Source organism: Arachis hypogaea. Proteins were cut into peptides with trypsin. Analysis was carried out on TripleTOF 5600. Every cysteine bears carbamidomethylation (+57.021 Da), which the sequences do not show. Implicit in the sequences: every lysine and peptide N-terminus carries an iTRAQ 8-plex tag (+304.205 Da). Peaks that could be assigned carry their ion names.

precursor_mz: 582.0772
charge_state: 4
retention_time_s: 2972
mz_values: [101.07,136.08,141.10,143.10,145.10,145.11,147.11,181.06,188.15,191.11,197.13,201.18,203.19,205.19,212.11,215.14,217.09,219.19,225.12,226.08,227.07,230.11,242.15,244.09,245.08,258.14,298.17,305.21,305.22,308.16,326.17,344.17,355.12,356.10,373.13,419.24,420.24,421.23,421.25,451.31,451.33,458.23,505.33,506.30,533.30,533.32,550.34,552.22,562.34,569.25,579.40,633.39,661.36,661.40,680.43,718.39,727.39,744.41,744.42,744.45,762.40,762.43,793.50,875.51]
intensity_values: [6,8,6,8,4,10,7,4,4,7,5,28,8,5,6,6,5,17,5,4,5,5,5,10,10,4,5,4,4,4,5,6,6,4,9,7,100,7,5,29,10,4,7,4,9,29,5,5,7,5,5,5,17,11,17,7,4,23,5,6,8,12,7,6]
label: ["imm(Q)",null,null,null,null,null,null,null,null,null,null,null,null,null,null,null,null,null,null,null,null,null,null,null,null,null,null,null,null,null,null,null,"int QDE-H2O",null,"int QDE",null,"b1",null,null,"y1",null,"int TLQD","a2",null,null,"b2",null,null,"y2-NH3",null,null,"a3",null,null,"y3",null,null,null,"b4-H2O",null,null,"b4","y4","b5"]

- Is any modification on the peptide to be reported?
  No, none to report.

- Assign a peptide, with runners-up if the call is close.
  DIQTLQDELTAITQK [0.99]

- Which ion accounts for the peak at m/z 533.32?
  The annotation at m/z 533.32 is b2, which stands for the first 2 residues (DI), charge 1+.

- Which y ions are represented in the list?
  y1, y3 and y4.

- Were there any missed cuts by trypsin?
  No, none.